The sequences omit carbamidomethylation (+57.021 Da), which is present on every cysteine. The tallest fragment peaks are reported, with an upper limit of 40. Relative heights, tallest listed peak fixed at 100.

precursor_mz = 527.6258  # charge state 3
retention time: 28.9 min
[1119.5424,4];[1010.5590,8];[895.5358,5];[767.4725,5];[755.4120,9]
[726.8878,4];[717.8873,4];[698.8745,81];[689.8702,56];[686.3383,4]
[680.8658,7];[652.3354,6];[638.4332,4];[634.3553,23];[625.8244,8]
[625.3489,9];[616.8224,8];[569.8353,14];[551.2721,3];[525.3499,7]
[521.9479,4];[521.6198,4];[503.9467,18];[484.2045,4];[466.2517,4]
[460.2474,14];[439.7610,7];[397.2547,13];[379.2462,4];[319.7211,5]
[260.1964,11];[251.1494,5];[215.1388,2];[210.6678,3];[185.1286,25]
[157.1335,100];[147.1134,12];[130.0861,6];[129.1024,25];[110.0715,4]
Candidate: AIEEKDQEIKHLK (near certain)
Share of listed intensity explained: 89% | Backbone bonds with an ion: 12 of 12 | Protein: Mitogen-activated protein kinase kinase kinase 5 (MAP3K5, Q99683) | Residues: 1273-1285 | Protein's organism: Homo sapiens | Residues the ladder does not order: none
Peak assignments:
- immonium H, 110.0715
- y1-H2O, 129.1024
- y1-NH3, 130.0861
- y1, 147.1134
- a2, 157.1335
- b2, 185.1286
- int(HL), 251.1494
- y2, 260.1964
- y5(2+), 319.7211
- y3-H2O, 379.2462
- y3, 397.2547
- y7-NH3(2+), 439.7610
- y11(3+), 466.2517
- y12(3+), 503.9467
- precursor-H2O(3+), 521.6198
- precursor-NH3(3+), 521.9479
- y4, 525.3499
- y9(2+), 569.8353
- y10-H2O(2+), 625.3489
- y10(2+), 634.3553
- y5, 638.4332
- b11-H2O(2+), 652.3354
- b6, 686.3383
- y11-H2O(2+), 689.8702
- y11(2+), 698.8745
- b12(2+), 717.8873
- y12(2+), 755.4120
- y6, 767.4725
- y7, 895.5358
- y8, 1010.5590

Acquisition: The analysed material came from Homo sapiens. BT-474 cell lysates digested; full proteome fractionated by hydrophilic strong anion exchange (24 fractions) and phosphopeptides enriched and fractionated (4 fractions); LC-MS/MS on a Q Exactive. Experimental condition: material: cultured breast cancer cells. Proteolysis was carried out with trypsin. The fragments were produced by HCD.